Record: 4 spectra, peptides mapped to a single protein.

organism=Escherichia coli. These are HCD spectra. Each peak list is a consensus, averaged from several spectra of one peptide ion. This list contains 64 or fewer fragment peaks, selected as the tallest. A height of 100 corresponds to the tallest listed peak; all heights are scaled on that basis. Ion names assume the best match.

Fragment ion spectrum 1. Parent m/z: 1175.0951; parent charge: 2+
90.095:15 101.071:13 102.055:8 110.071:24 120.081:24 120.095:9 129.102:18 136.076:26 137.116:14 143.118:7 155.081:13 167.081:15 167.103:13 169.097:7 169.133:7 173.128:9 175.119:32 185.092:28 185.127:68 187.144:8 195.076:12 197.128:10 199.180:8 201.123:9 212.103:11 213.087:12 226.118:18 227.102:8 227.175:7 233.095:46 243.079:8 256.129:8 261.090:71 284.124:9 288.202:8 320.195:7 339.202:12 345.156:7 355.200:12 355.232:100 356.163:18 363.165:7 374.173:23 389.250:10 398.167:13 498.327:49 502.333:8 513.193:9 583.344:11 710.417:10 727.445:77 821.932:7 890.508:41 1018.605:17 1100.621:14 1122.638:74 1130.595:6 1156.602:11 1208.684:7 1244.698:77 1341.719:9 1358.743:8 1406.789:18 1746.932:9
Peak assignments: 175.12 (y1); 288.20 (y2); 389.25 (y3); 502.33 (y4); 727.45 (y6); 890.51 (y7); 1018.61 (y8); 1244.70 (y10); 1358.74 (y11); 261.09 (b2); 374.17 (b3); 710.42 (y6-NH3); 1341.72 (y11-NH3); 243.08 (b2-H2O); 356.16 (b3-H2O); 102.06 (a1); 233.10 (a2); 339.20 (int(PQL)); 355.20 (int(PEK)); 101.07 (immonium Q); 136.08 (immonium Y)
Putative peptide: EMLLDA(me3)M(ox)ENPEKYPQLTIR (99%)

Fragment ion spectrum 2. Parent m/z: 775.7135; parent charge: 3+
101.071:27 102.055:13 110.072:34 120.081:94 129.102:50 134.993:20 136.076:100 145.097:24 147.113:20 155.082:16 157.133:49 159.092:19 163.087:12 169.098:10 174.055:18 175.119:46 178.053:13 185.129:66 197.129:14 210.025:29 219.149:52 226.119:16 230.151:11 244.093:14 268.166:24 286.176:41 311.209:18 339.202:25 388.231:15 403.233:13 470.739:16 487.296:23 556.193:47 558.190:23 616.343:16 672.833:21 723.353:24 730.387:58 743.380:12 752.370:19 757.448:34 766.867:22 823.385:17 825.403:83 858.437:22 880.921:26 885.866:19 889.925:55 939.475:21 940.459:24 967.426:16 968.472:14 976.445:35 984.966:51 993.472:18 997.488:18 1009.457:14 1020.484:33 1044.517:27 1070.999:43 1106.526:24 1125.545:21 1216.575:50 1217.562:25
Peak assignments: 175.12 (y1); 388.23 (y3); 487.30 (y4); 616.34 (y5); 730.39 (y6); 858.44 (y7); 1044.52 (y8); 1216.58 (y10); 672.83 (y11 2+); 723.35 (y12 2+); 825.40 (y14 2+); 889.93 (y15 2+); 984.97 (y16 2+); 1020.48 (y17 2+); 1071.00 (y18 2+); 1106.53 (y19 2+); 185.13 (b2); 286.18 (b3); 880.92 (y15-H2O 2+); 976.45 (y16-NH3 2+); 268.17 (b3-H2O); 339.20 (b4-H2O); 157.13 (a2); 230.15 (int(TK)); 244.09 (int(NE)); 101.07 (immonium Q); 102.06 (immonium E); 120.08 (immonium F); 159.09 (immonium W); 1217.56 (y10 M+1)
Putative peptide: LATAW(kyn)EGFTKGDWQNEVNVR (99%)

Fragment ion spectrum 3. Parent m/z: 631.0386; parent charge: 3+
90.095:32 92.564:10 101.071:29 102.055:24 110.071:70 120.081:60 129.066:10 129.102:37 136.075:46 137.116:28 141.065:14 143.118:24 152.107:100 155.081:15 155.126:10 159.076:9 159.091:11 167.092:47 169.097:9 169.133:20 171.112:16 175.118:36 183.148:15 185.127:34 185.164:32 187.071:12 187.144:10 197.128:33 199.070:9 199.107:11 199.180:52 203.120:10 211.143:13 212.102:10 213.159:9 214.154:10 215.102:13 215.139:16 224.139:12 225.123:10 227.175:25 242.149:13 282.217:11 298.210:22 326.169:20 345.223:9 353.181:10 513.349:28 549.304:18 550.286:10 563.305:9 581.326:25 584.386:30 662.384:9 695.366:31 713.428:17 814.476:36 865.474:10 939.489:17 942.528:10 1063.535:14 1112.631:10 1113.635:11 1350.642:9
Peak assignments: 175.12 (y1); 513.35 (y4); 584.39 (y5); 713.43 (y6); 814.48 (y7); 942.53 (y8); 1112.63 (y10); 242.15 (b2); 224.14 (b2-H2O); 225.12 (b2-NH3); 353.18 (b3-H2O); 549.30 (b4-H2O); 550.29 (b4-NH3); 662.38 (b5-H2O); 581.33 (b10-NH3 2+); 101.07 (a1); 214.15 (a2); 102.06 (immonium E); 1113.64 (y10 M+1)
Putative peptide: QLEK(cr)IVGLQTEAPLKR (99%)

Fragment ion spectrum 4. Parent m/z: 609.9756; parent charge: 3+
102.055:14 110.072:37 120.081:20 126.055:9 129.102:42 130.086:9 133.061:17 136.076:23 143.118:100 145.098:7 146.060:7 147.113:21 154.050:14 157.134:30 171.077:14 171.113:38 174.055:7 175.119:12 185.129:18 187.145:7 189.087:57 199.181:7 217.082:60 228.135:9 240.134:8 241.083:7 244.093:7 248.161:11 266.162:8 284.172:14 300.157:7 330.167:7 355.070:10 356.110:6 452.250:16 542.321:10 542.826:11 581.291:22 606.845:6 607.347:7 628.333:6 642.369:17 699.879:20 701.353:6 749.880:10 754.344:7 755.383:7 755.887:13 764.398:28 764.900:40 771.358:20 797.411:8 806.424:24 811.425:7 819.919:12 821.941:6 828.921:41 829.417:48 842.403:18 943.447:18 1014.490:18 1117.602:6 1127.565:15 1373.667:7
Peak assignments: 147.11 (y1); 248.16 (y2); 452.25 (y4); 581.29 (y5); 771.36 (y6); 842.40 (y7); 943.45 (y8); 1014.49 (y9); 1127.57 (y10); 628.33 (y11 2+); 749.88 (y13 2+); 806.42 (y14 2+); 217.08 (b2); 330.17 (b3); 701.35 (b6); 129.10 (y1-H2O); 130.09 (y1-NH3); 754.34 (y6-NH3); 797.41 (b7-NH3); 189.09 (a2); 102.06 (immonium E); 120.08 (immonium F)
Putative peptide: SELNEKLATAW(kyn)EGFTK (99%)

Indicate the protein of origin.
Formate acetyltransferase 1 (pflB, P09373).

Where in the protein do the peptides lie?
SELNEKLATAWEGFTK (2-17), LATAWEGFTKGDWQNEVNVR (8-27), QLEKIVGLQTEAPLKR (93-108), EMLLDAMENPEKYPQLTIR (714-732).

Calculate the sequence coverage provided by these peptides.
The peptides include 61 of the 760 residues of the protein (8%).